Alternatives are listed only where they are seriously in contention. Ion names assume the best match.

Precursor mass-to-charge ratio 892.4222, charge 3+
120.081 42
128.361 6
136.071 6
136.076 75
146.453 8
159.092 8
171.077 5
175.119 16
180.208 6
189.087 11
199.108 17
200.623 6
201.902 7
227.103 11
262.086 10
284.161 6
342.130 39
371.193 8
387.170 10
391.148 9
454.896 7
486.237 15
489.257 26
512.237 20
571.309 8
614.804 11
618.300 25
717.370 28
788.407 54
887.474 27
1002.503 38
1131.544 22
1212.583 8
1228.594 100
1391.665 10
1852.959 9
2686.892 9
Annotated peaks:
* 120.08 = F immonium
* 136.08 = Y immonium
* 159.09 = W immonium
* 171.08 = b2-H2O+
* 175.12 = y1+
* 189.09 = b2+
* 199.11 = internal PE-CO
* 227.10 = internal PE
* 262.09 = internal TC(+57.02)
* 284.16 = b3-H2O+
* 342.13 = internal PED
* 371.19 = b4-H2O+
* 391.15 = internal C(+57.02)MV
* 486.24 = internal AVEW
* 489.26 = y3+
* 512.24 = internal PEDVA
* 571.31 = b6-H2O+
* 614.80 = y10++
* 618.30 = y4+
* 717.37 = y5+
* 788.41 = y6+
* 887.47 = y7+
* 1002.50 = y8+
* 1131.54 = y9+
* 1228.59 = y10+
* 1391.67 = y11+
Assignment: STLSVTC(+57.02)MVTGFYPEDVAVEWQR, probability 0.99
Formula: C118H179N29O38S2 | Error: +1.5 ppm | Matched intensity: 89% | Measured neutral mass: 2674.245 Da

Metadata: Proteolysis was carried out with trypsin. MS used: Q Exactive.